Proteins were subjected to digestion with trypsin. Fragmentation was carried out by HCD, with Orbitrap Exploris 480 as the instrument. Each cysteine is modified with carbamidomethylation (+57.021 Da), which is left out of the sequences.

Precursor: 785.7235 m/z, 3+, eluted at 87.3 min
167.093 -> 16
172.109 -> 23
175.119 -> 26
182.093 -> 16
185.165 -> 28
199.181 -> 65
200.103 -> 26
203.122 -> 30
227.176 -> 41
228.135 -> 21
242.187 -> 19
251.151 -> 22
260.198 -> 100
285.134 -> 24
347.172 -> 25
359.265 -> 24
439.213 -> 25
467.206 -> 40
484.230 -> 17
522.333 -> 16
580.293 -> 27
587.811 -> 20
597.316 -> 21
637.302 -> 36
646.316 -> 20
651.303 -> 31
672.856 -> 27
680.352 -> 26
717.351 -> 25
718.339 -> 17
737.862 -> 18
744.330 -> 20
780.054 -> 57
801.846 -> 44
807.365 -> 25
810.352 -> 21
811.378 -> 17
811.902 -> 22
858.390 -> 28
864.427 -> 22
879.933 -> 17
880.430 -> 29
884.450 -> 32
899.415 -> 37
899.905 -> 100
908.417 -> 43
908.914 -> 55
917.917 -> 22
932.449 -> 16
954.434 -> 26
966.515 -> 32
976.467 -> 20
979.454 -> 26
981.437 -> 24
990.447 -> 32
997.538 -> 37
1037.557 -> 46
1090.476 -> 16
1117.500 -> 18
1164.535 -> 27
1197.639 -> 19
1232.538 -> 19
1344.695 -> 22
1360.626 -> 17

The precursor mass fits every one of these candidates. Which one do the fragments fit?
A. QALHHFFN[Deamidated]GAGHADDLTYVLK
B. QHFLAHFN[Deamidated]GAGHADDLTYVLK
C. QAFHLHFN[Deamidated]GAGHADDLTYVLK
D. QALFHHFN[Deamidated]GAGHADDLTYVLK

Candidate C: QAFHLHFN[Deamidated]GAGHADDLTYVLK. Series b and y, matched ions: 10 for A, 11 for B, 14 for C and 12 for D.

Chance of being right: 98%
What each peak is: a2 at 172.109, b2-H2O at 182.093, b2 at 200.103, y2-H2O at 242.187, internal HL at 251.151, y2 at 260.198, internal FH at 285.134, b3 at 347.172, y3 at 359.265, b4-NH3 at 467.206, b4 at 484.230, y4 at 522.333, b5-NH3 at 580.293, y10²⁺ at 587.811, b5 at 597.316, b12-NH3²⁺ at 651.303, y13²⁺ at 680.352, b6-NH3 at 717.351, y14²⁺ at 737.862, b14-NH3²⁺ at 744.330, p-NH3³⁺ at 780.054, b15-NH3²⁺ at 801.846, b15²⁺ at 810.352, b16-NH3²⁺ at 858.390, b7-NH3 at 864.427, y16²⁺ at 879.933, y16²⁺ M+1 at 880.430, b17-H2O²⁺ at 908.417, b17-NH3²⁺ at 908.914, y8 at 966.515, b8-NH3 at 979.454, b18-NH3²⁺ at 990.447, y9 at 1037.557, b11-NH3 at 1164.535